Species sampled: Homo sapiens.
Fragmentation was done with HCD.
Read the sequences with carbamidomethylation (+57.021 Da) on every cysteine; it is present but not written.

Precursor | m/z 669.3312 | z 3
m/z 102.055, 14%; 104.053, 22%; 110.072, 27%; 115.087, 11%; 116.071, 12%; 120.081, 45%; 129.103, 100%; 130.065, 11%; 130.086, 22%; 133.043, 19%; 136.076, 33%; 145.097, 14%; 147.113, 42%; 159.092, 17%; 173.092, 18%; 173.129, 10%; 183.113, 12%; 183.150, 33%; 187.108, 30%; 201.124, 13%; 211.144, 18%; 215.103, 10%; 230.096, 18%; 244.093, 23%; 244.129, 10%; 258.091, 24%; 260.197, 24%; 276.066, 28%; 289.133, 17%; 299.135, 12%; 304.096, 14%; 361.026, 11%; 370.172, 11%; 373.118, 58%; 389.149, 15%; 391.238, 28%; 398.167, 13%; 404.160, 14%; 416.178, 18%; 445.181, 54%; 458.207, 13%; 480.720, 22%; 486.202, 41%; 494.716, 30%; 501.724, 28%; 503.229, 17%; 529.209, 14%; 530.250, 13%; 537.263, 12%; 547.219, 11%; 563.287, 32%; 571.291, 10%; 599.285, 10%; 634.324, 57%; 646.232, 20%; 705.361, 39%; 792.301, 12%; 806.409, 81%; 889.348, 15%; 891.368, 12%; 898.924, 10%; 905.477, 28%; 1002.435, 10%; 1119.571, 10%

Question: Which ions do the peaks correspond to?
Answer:
mz,ion
147.113,y_1
260.197,y_2
391.238,y_3
563.287,y_5
634.324,y_6
705.361,y_7
806.409,y_8
905.477,y_9
1119.571,y_11
211.144,b_2
486.202,b_4
599.285,b_5
1002.435,b_8
501.724,b_8^2
129.103,y_1-18
130.086,y_1-17
183.150,a_2
458.207,a_4
571.291,a_5
244.093,AGD internal
244.129,TAA internal
304.096,GDM internal
373.118,PCD internal
389.149,CDI internal
404.160,CKD internal
503.229,CKDV internal
646.232,PCDIC internal
104.053,Imm-M
133.043,Imm-C(cam)

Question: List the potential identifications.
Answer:
1) LPCDICKDVVTAAGDMLK, 99%

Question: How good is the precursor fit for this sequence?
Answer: m/z calculated: 669.3300. Resulting error: +1.8 ppm.

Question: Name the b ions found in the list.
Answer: b2, b4, b5 and b8.

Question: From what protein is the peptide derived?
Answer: Prosaposin (PSAP, P07602), residues 61 to 78.